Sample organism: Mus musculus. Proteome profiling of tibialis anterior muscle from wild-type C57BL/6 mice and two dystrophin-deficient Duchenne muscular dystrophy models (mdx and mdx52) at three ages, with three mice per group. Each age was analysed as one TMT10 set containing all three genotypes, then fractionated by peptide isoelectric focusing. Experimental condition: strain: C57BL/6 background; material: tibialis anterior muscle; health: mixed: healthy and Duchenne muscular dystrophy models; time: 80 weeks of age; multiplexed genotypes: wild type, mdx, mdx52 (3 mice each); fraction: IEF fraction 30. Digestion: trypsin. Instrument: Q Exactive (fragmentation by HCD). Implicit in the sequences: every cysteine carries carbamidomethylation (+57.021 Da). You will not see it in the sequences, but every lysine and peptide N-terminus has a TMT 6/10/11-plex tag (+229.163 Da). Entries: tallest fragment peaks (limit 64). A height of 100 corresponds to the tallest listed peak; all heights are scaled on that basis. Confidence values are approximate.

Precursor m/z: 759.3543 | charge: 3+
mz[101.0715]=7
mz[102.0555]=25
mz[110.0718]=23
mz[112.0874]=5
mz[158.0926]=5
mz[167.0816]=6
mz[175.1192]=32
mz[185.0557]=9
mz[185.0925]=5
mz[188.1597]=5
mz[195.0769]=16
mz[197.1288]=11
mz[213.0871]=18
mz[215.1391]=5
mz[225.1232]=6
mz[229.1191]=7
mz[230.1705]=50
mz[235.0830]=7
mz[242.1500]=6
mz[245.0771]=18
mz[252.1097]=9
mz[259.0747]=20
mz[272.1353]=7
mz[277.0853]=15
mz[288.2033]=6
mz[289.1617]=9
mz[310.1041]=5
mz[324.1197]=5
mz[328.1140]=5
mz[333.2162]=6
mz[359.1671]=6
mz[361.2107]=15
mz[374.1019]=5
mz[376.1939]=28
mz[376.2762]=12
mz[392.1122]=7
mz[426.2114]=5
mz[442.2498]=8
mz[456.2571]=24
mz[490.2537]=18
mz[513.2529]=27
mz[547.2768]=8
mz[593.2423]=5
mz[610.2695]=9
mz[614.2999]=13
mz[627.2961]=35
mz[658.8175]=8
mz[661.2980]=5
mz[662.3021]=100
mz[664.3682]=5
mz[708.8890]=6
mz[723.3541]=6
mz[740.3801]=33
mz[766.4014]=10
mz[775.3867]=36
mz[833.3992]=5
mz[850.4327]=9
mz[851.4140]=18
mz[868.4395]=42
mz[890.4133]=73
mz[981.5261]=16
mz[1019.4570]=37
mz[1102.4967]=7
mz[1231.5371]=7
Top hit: MEGDLN[+0.9840]EM[+15.9949]EIQLNHSNR (secure, 99%)
Calculated mass: 2275.0412 Da
Explained intensity: 79%
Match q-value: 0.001
Neutral mass: 2275.041 Da
Order not shown by the fragments: M8-E9
Fragment ions:
mz[101.0715]=7 "immonium Q"
mz[102.0555]=25 "immonium E"
mz[110.0718]=23 "immonium H"
mz[112.0874]=5 "immonium R-NH3"
mz[158.0926]=5 "y1-NH3"
mz[167.0816]=6 "unassigned"
mz[175.1192]=32 "y1"
mz[185.0557]=9 "unassigned"
mz[185.0925]=5 "unassigned"
mz[188.1597]=5 "unassigned"
mz[195.0769]=16 "unassigned"
mz[197.1288]=11 "unassigned"
mz[213.0871]=18 "unassigned"
mz[215.1391]=5 "unassigned"
mz[225.1232]=6 "unassigned"
mz[229.1191]=7 "internal DL"
mz[230.1705]=50 "cleaved tag"
mz[235.0830]=7 "unassigned"
mz[242.1500]=6 "internal IQ"
mz[245.0771]=18 "internal N[+0.9840]E"
mz[252.1097]=9 "internal NH"
mz[259.0747]=20 "internal EM[+15.9949]-H2O"
mz[272.1353]=7 "y2-NH3"
mz[277.0853]=15 "internal EM[+15.9949]"
mz[288.2033]=6 "unassigned"
mz[289.1617]=9 "y2"
mz[310.1041]=5 "unassigned"
mz[324.1197]=5 "unassigned"
mz[328.1140]=5 "unassigned"
mz[333.2162]=6 "a1"
mz[359.1671]=6 "y3-NH3"
mz[361.2107]=15 "b1"
mz[374.1019]=5 "internal N[+0.9840]EM[+15.9949]-H2O"
mz[376.1939]=28 "y3"
mz[376.2762]=12 "unassigned"
mz[392.1122]=7 "internal N[+0.9840]EM[+15.9949]"
mz[426.2114]=5 "y7-NH3++"
mz[442.2498]=8 "unassigned"
mz[456.2571]=24 "unassigned"
mz[490.2537]=18 "b2"
mz[513.2529]=27 "y4"
mz[547.2768]=8 "b3"
mz[593.2423]=5 "unassigned"
mz[610.2695]=9 "y5-NH3"
mz[614.2999]=13 "unassigned"
mz[627.2961]=35 "y5"
mz[658.8175]=8 "unassigned"
mz[661.2980]=5 "unassigned"
mz[662.3021]=100 "b4"
mz[664.3682]=5 "unassigned"
mz[708.8890]=6 "unassigned"
mz[723.3541]=6 "y6-NH3"
mz[740.3801]=33 "y6"
mz[766.4014]=10 "unassigned"
mz[775.3867]=36 "b5"
mz[833.3992]=5 "unassigned"
mz[850.4327]=9 "y7-H2O"
mz[851.4140]=18 "y7-NH3"
mz[868.4395]=42 "y7"
mz[890.4133]=73 "b6"
mz[981.5261]=16 "y8"
mz[1019.4570]=37 "b7"
mz[1102.4967]=7 "b8-CH4SO"
mz[1231.5371]=7 "b9-CH4SO"